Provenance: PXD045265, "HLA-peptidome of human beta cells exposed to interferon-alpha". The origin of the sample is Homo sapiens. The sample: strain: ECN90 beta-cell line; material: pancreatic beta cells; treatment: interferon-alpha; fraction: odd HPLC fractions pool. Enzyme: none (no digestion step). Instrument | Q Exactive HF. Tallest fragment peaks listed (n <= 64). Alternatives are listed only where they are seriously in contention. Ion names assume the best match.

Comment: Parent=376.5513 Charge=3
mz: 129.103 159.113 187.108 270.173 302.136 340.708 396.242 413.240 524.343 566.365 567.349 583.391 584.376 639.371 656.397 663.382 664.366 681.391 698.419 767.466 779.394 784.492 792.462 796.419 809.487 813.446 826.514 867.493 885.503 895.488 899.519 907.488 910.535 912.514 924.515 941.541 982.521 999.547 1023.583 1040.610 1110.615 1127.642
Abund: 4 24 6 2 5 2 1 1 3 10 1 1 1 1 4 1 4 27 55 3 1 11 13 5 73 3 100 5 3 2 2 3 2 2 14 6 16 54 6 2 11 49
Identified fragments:
* 826.514 = y6
* 809.487 = y6-NH3
* 1127.642 = p
* 159.113 = a2
* 924.515 = y7-NH3
* 566.365 = int PRRR
* 187.108 = b2
* 941.541 = y7
* 1023.583 = y8-NH3
* 867.493 = b7
* 302.136 = b3
* 129.103 = y1-H2O
* 1040.610 = y8
Candidate: SVDPRRRNK - confident
PTMs: none
Molecular formula: C45H82N20O14
Bond coverage: 4 of 8
From protein: Large ribosomal subunit protein eL13 (RPL13, P26373)